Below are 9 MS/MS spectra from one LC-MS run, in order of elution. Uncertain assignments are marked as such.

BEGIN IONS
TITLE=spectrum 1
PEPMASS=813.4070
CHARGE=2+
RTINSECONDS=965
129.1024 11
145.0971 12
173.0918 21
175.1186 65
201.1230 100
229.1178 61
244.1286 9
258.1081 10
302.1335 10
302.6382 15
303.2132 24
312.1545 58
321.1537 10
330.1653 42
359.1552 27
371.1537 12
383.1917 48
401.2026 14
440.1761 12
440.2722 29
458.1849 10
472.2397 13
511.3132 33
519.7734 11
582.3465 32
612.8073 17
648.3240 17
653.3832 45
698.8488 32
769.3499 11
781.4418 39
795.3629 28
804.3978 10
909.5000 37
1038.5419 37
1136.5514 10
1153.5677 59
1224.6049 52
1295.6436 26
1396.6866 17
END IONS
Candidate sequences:
- DITAADEQQAAAHKR via the M+1 peak (confidence 0.99)
Measured neutral mass: 1624.799 Da (M+1 peak)
Peak labels:
  175.1186 y1 +R
  303.2132 y2 +K
  440.2722 y3 +H
  511.3132 y4 +A
  582.3465 y5 +A
  653.3832 y6 +A
  781.4418 y7 +Q
  909.5000 y8 +Q
  1038.5419 y9 +E
  519.7734 y9^2+
  1153.5677 y10 +D
  1224.6049 y11 +A
  612.8073 y11^2+
  1295.6436 y12 +A
  648.3240 y12^2+
  1396.6866 y13 +T
  698.8488 y13^2+
  229.1178 b2 +DI
  330.1653 b3 +T
  401.2026 b4 +A
  472.2397 b5 +A
  1136.5514 y10-NH3
  312.1545 b3-H2O
  383.1917 b4-H2O
  201.1230 a2
  804.3978 precursor-NH3^2+
  145.0971 internal TA-CO
  173.0918 internal TA
  244.1286 internal TAA
  258.1081 internal EQ
  359.1552 internal TAAD

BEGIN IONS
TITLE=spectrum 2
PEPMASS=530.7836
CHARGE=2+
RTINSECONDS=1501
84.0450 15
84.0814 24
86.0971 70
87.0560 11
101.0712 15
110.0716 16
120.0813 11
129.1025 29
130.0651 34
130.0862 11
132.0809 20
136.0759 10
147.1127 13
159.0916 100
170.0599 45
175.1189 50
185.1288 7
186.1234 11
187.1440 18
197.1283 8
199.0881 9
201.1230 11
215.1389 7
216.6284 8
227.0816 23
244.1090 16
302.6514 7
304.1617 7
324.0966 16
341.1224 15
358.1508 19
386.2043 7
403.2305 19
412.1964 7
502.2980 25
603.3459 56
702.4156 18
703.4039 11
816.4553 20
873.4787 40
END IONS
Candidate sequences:
- WGNVTVVER via the M+1 peak (confidence 0.99)
Measured neutral mass: 1059.553 Da (M+1 peak)
Peak labels:
  175.1189 y1 +R
  304.1617 y2 +E
  403.2305 y3 +V
  502.2980 y4 +V
  603.3459 y5 +T
  702.4156 y6 +V
  816.4553 y7 +N
  873.4787 y8 +G
  244.1090 b2 +WG
  358.1508 b3 +N
  386.2043 y3-NH3
  341.1224 b3-NH3
  201.1230 internal VT
  84.0450 immonium E-H2O
  87.0560 immonium N
  159.0916 immonium W

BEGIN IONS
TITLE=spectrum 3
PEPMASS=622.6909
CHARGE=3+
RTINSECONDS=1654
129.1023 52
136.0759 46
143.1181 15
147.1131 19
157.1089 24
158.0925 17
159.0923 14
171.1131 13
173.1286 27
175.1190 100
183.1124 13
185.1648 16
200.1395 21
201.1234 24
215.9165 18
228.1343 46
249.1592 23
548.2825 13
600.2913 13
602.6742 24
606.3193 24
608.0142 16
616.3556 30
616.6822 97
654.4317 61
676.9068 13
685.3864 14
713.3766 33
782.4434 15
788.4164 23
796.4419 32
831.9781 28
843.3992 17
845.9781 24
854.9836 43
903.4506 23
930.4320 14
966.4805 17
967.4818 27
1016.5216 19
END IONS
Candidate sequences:
- RPC(+57.02)VSLPTGSRPVIAVR via the M+1 peak (confidence 0.90)
Measured neutral mass: 1865.051 Da (M+1 peak)
Peak labels:
  175.1190 y1 +R
  654.4317 y6
  676.9068 y13^2+
  854.9836 y16^2+ +PC(+57.02)V
  600.2913 b5
  713.3766 b6 +L
  606.3193 b11^2+
  796.4419 b15^2+
  845.9781 b16^2+ +V
  157.1089 y1-H2O
  158.0925 y1-NH3
  685.3864 a6
  616.3556 precursor-H2O^3+
  616.6822 precursor-NH3^3+
  143.1181 internal AV-CO
  171.1131 internal AV
  173.1286 internal SL-CO
  183.1124 internal SL-H2O
  201.1234 internal SL

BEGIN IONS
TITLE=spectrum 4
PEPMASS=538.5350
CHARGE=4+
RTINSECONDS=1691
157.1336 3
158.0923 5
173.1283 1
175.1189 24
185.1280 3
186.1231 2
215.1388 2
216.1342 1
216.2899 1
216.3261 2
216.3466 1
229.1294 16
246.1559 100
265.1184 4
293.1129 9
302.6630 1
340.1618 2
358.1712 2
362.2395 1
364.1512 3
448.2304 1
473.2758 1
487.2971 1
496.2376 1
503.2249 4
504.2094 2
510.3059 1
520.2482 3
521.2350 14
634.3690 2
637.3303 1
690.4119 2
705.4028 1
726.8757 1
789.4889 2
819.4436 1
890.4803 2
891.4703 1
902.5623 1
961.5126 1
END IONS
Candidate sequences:
- YKELFEGEDHIVSLQSKK via the M+1 peak (confidence 0.60)
Measured neutral mass: 2150.111 Da (M+1 peak)
Peak labels:
  362.2395 y3 +SKK
  690.4119 y6 +SLQ
  789.4889 y7 +V
  902.5623 y8 +I
  473.2758 y4-NH3
  726.8757 y13-NH3^2+

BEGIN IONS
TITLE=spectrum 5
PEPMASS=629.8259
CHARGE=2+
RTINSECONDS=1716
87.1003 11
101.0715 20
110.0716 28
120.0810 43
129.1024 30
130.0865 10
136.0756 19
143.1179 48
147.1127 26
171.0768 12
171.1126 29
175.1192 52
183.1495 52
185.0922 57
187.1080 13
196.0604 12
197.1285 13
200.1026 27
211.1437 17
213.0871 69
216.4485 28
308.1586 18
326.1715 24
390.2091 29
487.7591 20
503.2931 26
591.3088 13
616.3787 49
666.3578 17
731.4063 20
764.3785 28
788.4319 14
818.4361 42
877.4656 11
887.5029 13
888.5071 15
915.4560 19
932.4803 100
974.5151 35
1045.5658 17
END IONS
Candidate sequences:
- DPINSDILSQR via the M+1 peak (confidence 0.99)
Measured neutral mass: 1257.637 Da (M+1 peak)
Peak labels:
  175.1192 y1 +R
  390.2091 y3 +SQ
  503.2931 y4 +L
  616.3787 y5 +I
  731.4063 y6 +D
  818.4361 y7 +S
  932.4803 y8 +N
  1045.5658 y9 +I
  213.0871 b2 +DP
  326.1715 b3 +I
  915.4560 y8-NH3
  308.1586 b3-H2O
  185.0922 a2
  183.1495 internal PI-CO
  211.1437 internal PI
  101.0715 immonium Q

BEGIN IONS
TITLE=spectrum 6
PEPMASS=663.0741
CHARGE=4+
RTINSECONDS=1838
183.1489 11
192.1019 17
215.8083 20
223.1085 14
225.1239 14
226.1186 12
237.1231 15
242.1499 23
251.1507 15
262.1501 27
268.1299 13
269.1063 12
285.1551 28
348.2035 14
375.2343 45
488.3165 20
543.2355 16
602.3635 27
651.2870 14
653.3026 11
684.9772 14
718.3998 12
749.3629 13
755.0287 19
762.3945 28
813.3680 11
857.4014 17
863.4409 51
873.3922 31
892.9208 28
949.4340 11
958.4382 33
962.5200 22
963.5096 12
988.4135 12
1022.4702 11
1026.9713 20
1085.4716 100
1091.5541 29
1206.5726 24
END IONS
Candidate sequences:
- NGLTPLHMAAQGNHDEVTC(+57.02)NLISR via the M+1 peak (confidence 0.99)
Measured neutral mass: 2648.267 Da (M+1 peak)
Peak labels:
  262.1501 y2 +SR
  375.2343 y3 +I
  488.3165 y4 +L
  602.3635 y5 +N
  762.3945 y6 +C(+57.02)
  863.4409 y7 +T
  962.5200 y8 +V
  1091.5541 y9 +E
  1206.5726 y10 +D
  857.4014 y15^2+
  892.9208 y16^2+ +A
  958.4382 y17^2+ +M
  1026.9713 y18^2+ +H
  684.9772 y18^3+
  755.0287 y20^3+ +PL
  285.1551 b3 +NGL
  813.3680 y14-NH3^2+
  949.4340 y17-H2O^2+
  268.1299 b3-NH3
  251.1507 internal LH
  269.1063 internal HM
  348.2035 internal PLH

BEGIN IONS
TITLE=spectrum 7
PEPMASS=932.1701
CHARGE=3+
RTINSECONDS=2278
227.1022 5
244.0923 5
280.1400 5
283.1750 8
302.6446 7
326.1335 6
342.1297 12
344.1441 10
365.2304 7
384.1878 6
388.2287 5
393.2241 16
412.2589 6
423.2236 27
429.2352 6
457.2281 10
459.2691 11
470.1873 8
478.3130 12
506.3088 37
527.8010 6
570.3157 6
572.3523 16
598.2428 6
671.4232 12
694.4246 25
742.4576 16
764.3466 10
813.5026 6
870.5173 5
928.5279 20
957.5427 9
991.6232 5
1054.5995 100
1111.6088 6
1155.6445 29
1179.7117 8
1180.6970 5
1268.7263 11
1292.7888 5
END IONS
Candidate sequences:
- LAAHLPPIDPEDQQLTPSQAVIANVR via the M+1 peak (confidence 0.98)
Measured neutral mass: 2793.488 Da (M+1 peak)
Peak labels:
  388.2287 y3 +NVR
  459.2691 y4 +A
  572.3523 y5 +I
  671.4232 y6 +V
  742.4576 y7 +A
  870.5173 y8 +Q
  957.5427 y9 +S
  1054.5995 y10 +P
  527.8010 y10^2+
  1155.6445 y11 +T
  1268.7263 y12 +L
  393.2241 b4
  506.3088 b5 +L
  813.5026 b8 +PPI
  928.5279 b9 +D
  365.2304 a4
  478.3130 a5
  227.1022 internal PE
  244.0923 internal DQ
  280.1400 internal AAH
  342.1297 internal DPE
  384.1878 internal PSQA
  412.2589 internal QAVI
  423.2236 internal PPID
  470.1873 internal PEDQ
  598.2428 internal PEDQQ

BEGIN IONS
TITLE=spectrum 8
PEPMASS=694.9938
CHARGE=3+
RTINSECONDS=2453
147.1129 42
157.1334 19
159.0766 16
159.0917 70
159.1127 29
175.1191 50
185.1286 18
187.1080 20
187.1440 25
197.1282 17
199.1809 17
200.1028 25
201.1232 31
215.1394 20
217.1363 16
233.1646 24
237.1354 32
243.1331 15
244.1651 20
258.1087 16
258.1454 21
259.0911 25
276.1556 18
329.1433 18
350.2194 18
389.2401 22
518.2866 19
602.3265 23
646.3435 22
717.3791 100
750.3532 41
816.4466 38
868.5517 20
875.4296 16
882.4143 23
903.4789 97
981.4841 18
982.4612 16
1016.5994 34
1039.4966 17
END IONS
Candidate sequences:
- AGSWTC(+57.02)ATC(+57.02)ALSVAQELEK via the M+1 peak (confidence 0.90)
Measured neutral mass: 2081.960 Da (M+1 peak)
Peak labels:
  147.1129 y1 +K
  276.1556 y2 +E
  389.2401 y3 +L
  518.2866 y4 +E
  646.3435 y5 +Q
  717.3791 y6 +A
  816.4466 y7 +V
  903.4789 y8 +S
  258.1454 y2-H2O
  329.1433 internal AQE
  159.0917 immonium W

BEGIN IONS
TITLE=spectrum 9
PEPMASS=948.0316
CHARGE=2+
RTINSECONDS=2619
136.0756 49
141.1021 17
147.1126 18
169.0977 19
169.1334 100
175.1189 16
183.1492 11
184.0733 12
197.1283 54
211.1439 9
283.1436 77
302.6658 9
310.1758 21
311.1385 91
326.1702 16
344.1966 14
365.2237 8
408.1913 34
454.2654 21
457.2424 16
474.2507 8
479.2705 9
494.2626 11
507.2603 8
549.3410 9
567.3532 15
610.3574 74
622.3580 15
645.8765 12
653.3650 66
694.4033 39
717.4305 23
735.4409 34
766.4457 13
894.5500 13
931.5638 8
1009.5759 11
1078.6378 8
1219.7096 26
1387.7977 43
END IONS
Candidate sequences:
- FYPVPAPLDKIPVFYK via the M+1 peak (confidence 0.99)
Measured neutral mass: 1894.049 Da (M+1 peak)
Peak labels:
  147.1126 y1 +K
  310.1758 y2 +Y
  457.2424 y3 +F
  653.3650 y5 +PV
  766.4457 y6 +I
  894.5500 y7 +K
  1009.5759 y8 +D
  1219.7096 y10 +PL
  610.3574 y10^2+
  645.8765 y11^2+ +A
  1387.7977 y12 +P
  694.4033 y12^2+
  311.1385 b2 +FY
  408.1913 b3 +P
  507.2603 b4 +V
  283.1436 a2
  141.1021 internal PA-CO
  169.0977 internal PA
  169.1334 internal PV-CO
  183.1492 internal PL-CO
  197.1283 internal PV
  211.1439 internal PL
  326.1702 internal PLD
  344.1966 internal PVF
  454.2654 internal PLDK
  494.2626 internal PAPLD
  567.3532 internal PLDKI
  622.3580 internal PAPLDK
  136.0756 immonium Y

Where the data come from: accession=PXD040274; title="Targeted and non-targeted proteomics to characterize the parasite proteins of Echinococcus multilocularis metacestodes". Biological source: Echinococcus multilocularis. Recorded for this sample: material: metacestode vesicle tissue; method: nanoLC C18, Q Exactive, data-dependent label-free. The digestion used trypsin. Fragmented by HCD.